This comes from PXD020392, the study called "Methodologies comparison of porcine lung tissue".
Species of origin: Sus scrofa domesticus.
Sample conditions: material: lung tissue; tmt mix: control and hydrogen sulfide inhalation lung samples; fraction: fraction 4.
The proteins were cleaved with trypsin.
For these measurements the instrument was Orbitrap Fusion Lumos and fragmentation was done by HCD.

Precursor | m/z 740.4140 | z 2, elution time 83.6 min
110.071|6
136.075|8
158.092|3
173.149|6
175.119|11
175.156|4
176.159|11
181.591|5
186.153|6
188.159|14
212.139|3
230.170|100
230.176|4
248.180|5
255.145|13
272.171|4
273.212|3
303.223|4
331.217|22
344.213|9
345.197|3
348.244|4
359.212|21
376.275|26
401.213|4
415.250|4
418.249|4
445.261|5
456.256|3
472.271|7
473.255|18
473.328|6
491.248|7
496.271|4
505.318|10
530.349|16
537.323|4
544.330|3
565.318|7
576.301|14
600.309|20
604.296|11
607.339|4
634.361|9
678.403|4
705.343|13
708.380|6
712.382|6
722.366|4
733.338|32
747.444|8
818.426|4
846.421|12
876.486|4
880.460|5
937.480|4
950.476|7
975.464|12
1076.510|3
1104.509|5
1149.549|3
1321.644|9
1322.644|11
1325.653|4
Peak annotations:
| m/z | ion |
|---|---|
| 136.075 | Y immonium |
| 230.170 | cleaved tag |
| 344.213 | b1 |
| 376.275 | y1 |
| 415.250 | b2 |
| 472.271 | b3 |
| 473.328 | y2 |
| 496.271 | y7-NH3²⁺ |
| 530.349 | y3 |
| 705.343 | b5-NH3 |
| 722.366 | b5 |
| 818.426 | b6-NH3 |
| 950.476 | b7 |
Sequences that fit:
#1 (+229.16)-NAGYSLDGPK(+229.16), probability 0.99
Formula: C60[13C]8H108N14[15N]2O20 | Theoretical neutral mass: 1478.8135 Da | Mass error: -0.0 ppm | Share of listed intensity explained: 34% | Cleavages seen: 7 of 9 | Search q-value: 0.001 | Precursor neutral mass: 1478.813 Da